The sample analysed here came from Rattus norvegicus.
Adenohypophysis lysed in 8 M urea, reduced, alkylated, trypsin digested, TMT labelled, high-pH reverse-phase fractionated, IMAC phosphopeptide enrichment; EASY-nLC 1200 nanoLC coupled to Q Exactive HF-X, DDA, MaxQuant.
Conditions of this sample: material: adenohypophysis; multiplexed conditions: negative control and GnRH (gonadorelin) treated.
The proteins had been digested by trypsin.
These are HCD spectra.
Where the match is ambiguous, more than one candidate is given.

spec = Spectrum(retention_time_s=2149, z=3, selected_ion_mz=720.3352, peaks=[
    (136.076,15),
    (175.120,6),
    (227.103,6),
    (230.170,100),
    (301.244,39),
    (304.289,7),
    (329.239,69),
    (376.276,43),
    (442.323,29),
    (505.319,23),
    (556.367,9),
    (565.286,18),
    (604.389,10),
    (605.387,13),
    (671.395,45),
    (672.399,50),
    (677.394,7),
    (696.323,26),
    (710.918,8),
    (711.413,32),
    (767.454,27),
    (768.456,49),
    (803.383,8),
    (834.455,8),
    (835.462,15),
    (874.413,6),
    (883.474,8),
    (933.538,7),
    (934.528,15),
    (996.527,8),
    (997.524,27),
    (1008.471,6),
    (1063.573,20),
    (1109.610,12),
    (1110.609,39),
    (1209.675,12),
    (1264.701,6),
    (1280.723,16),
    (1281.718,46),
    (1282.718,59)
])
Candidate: [+229.1629]-DGYMPSQYNAQNWEAR [good, 90%]
PTMs: a TMT 6/10/11-plex tag on the N-terminus
Calculated mass: 2157.9741 Da
Matched intensity: 19%
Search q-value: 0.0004
Taxon: Rattus norvegicus
Residues whose order the peaks leave open: D1-Y3, P5-Q7, Y8-N9, Q11-A15
Assignments: imm(Y) at 136.076 | y1 at 175.120 | tag ion at 230.170 | b3 at 565.286 | b4 at 696.323 | y6 at 803.383 | y7 at 874.413 | b7 at 1008.471
Likely also present: [+229.1629]-VINDYVEK[+229.1629] [z=2] - y1 at 376.276 | b2 at 442.323 | y2 at 505.319 | b3 at 556.367 | y3 at 604.389 | b4 at 671.395 | y4 at 767.454 | b5 at 834.455 | y6 at 996.527 | y7 at 1109.610